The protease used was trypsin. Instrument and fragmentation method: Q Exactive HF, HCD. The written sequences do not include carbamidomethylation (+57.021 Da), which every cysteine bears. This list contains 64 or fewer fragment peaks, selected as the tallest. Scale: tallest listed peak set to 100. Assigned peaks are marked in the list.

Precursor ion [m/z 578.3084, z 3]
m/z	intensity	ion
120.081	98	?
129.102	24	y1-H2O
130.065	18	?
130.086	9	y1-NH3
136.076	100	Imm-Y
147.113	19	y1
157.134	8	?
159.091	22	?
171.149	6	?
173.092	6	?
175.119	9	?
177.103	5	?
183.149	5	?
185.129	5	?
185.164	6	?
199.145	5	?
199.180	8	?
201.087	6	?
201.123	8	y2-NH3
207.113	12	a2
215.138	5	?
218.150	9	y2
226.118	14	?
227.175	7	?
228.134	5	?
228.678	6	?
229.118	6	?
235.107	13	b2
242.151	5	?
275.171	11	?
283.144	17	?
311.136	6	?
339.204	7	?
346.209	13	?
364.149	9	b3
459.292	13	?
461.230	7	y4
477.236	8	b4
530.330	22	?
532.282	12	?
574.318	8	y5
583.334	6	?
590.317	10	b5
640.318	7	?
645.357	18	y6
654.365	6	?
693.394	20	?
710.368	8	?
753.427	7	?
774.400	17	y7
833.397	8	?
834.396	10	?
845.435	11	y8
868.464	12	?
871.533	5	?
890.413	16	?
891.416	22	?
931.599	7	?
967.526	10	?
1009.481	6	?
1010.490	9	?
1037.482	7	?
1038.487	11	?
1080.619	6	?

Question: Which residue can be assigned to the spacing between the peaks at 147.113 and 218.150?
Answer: gap=71.037; residue=alanine (A); residue mass=71.037

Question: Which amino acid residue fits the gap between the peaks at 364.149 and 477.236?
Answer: The interval measures 113.087 and matches leucine or isoleucine (L/I), residue mass 113.084.

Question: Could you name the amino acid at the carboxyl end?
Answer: Lysine, symbol K.

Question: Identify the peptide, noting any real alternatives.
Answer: YAEILLNAAEALNEAK, 0.99